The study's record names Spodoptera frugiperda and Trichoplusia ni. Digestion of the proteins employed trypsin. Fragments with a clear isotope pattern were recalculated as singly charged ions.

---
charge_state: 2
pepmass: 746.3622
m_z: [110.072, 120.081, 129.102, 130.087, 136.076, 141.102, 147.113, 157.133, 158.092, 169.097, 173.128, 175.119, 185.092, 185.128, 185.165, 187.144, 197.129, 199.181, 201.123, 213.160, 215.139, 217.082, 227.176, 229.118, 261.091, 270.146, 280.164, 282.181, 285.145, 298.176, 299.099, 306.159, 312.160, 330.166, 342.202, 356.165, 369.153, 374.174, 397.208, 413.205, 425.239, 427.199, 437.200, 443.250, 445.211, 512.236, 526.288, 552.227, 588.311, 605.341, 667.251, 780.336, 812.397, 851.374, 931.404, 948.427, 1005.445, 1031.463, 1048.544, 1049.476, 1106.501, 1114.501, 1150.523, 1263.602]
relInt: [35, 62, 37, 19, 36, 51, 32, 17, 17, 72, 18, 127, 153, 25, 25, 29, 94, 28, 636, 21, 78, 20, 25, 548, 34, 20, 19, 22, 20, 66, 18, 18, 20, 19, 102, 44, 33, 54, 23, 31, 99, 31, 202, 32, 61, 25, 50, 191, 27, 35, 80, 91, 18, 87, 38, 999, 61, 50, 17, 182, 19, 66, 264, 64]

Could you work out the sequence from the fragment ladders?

Precursor (2+) at m/z 746.3622: neutral mass 1490.710 Da.

Series: y; read from: C-terminus; start: water plus a proton (19.018):
y1 175.119: +156.101 = R
y2 306.159: +131.040 = M
y3 437.200: +131.041 = M
y4 552.227: +115.027 = D
y5 667.251: +115.024 = D
y6 780.336: +113.085 = L/I
y7 851.374: +71.038 = A
y8 948.427: +97.053 = P
y9 1049.476: +101.049 = T
y10 1150.523: +101.047 = T
y11 1263.602: +113.079 = L/I
The whole peptide (MH+) lies 228.12 above the last y ion, matching possibly D + L/I, or E + V (order not shown)

b series, N-terminal end first, starting from the mass of a proton (1.007):
b2 229.118: +228.111 = possibly D + L/I, or E + V, or M + P (order not shown)
b3 342.202: +113.084 = L/I
b4 443.250: +101.048 = T

That gives {228.111}LTTPALDDMMR; these steps do not settle the rest. Any L could be I.

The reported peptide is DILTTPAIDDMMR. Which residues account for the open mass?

The gap of 228.111 is DI, calculated 228.111.
Calculated mass 1490.711 Da; observed 1490.710 Da.

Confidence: very high
Peak labels: [(141.10, "internal-PA-CO"), (157.13, "internal-AI-CO"), (158.09, "y1-NH3"), (169.10, "internal-PA"), (175.12, "y1"), (185.13, "internal-AI"), (187.14, "internal-LT-CO"), (197.13, "internal-LT-H2O"), (199.18, "internal-IL-CO"), (201.12, "a2"), (215.14, "internal-LT"), (227.18, "internal-IL"), (229.12, "b2"), (270.15, "internal-TPA"), (282.18, "internal-PAI"), (306.16, "y2"), (342.20, "b3"), (397.21, "internal-PAID"), (425.24, "b4-H2O"), (437.20, "y3"), (443.25, "b4"), (512.24, "internal-PAIDD"), (526.29, "b5-H2O"), (552.23, "y4"), (667.25, "y5"), (780.34, "y6"), (851.37, "y7"), (931.40, "y8-NH3"), (948.43, "y8"), (1031.46, "y9-H2O"), (1049.48, "y9"), (1150.52, "y10"), (1263.60, "y11")]